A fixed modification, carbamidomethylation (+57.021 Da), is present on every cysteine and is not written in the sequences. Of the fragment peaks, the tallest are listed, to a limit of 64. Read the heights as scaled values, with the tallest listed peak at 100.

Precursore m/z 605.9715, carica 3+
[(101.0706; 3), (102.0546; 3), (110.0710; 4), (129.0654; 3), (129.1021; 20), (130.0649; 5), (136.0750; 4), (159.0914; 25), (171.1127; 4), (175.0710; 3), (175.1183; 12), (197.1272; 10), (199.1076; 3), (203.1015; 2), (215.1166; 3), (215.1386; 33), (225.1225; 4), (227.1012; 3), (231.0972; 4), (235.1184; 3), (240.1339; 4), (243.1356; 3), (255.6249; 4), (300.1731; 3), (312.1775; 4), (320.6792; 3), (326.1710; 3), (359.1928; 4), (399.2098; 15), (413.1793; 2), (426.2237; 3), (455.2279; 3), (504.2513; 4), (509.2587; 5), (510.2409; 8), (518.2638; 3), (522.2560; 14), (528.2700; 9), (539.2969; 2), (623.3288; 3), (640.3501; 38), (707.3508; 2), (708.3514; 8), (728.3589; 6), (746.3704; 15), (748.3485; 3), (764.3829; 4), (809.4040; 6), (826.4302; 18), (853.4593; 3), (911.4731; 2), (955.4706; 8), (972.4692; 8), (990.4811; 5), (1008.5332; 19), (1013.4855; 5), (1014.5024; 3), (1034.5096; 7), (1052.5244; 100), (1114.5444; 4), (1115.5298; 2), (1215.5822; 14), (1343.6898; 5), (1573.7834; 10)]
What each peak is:
1052.5244 → y8
640.3501 → y5
215.1386 → a2
159.0914 → immonium W
826.4302 → y6
399.2098 → y3
746.3704 → b6-H2O
1215.5822 → y9
522.2560 → int(TEKY)
175.1183 → y1
1573.7834 → y12
955.4706 → y7
972.4692 → b8-H2O
510.2409 → y4-NH3
1034.5096 → y8-H2O
809.4040 → y6-NH3
728.3589 → y11-NH3++
1343.6898 → y10
990.4811 → b8
509.2587 → y4-H2O
359.1928 → int(TEK)
136.0750 → immonium Y
764.3829 → b6
225.1225 → b2-H2O
255.6249 → y4-NH3++
110.0710 → immonium H
231.0972 → int(TE)
312.1775 → y2
518.2638 → int(EKYP)
326.1710 → b3-H2O
320.6792 → y5++
243.1356 → b2
227.1012 → int(PE)
623.3288 → y5-NH3
199.1076 → int(PE-CO)
101.0706 → immonium Q
102.0546 → a1
203.1015 → int(TE-CO)
413.1793 → int(PEW)
Candidate: EITEKYPEWLQSHR - 99%
Formula: C82H122N22O25
Error: -1.4 ppm
Matched intensity: 76%
Bond coverage: 10 of 13
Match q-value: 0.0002
Precursor neutral mass: 1814.893 Da

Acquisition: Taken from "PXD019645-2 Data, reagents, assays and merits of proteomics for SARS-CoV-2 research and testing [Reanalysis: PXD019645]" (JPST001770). Enzymatic digestion was performed using trypsin. The measurements were made on Orbitrap Fusion Lumos.